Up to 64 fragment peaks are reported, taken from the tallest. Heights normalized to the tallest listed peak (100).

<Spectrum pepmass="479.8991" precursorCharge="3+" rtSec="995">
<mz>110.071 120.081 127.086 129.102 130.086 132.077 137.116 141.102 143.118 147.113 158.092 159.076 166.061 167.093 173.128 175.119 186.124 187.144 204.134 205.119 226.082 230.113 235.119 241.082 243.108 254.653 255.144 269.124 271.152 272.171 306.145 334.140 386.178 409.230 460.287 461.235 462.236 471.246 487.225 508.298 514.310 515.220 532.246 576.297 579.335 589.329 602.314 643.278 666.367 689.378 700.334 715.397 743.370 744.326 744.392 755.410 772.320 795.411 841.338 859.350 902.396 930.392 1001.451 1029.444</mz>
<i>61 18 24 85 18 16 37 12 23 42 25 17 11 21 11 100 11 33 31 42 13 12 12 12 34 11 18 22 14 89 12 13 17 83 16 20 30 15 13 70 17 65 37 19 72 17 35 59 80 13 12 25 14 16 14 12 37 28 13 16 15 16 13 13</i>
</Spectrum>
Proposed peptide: NRN(deam)EQESAVHPR
Est. probability: 0.75
Close rivals: N(deam)RNEQESAVHPR (0.20)
Protein: Drebrin-like protein (DBNL, Q9UJU6) | Species: Homo sapiens | Neutral mass: 1436.675 Da
What each peak is, assuming the first: y1 175.119 | y2 272.171 | y3 409.230 | y6 666.367 | y5 579.335 | y4 508.298 | b4 515.220 | imm(H) 110.071 | b5 643.278 | y3++ 205.119 | b6 772.320 | y8++ 462.236 | y7 795.411 | y1-NH3 158.092 | y2-NH3 255.144 | internal SA 159.076 | b3 386.178 | a6 744.326 | b7 859.350 | b8 930.392 | a8 902.396 | b2 271.152 | b7-H2O 841.338 | a4 487.225 | internal HP 235.119 | y4++ 254.653

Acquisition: Organism(s): Homo sapiens. The sample: clinical group: histologically normal; time: adult; material: B cells; extract: SDS-PAGE gel protein fractionation; method: gel fractionation, LTQ Orbitrap Elite; fraction: 13. Peptides were generated by digestion with trypsin. Fragmentation used: HCD.